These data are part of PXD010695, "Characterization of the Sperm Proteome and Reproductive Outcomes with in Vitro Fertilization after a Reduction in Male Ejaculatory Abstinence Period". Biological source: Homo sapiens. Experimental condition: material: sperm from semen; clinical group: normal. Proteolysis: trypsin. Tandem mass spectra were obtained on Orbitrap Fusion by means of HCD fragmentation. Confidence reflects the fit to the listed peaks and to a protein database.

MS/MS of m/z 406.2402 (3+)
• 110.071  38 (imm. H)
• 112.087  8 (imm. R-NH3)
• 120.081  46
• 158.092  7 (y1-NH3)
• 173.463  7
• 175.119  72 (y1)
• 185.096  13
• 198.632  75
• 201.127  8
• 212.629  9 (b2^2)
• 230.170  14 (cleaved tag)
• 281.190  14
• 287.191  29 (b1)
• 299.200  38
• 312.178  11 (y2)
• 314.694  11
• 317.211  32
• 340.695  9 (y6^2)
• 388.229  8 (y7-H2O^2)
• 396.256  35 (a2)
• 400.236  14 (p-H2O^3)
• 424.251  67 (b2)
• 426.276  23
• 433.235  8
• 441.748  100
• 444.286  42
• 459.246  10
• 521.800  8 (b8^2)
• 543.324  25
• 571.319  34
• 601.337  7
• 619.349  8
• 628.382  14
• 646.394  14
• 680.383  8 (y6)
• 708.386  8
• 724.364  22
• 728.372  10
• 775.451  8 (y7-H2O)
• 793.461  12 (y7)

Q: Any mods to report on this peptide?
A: Yes, the peptide has a TMT 6/10/11-plex tag on the N-terminus.

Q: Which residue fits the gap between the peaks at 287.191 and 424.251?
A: The distance between the peaks is 137.060, which fits the residue mass of histidine (H), 137.059.

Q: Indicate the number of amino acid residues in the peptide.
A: 9 residues in total.

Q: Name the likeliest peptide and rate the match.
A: [TMT6plex]-GHLSAPLHR
How sure: strong

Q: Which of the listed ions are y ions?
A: y1, y2, y6 and y7.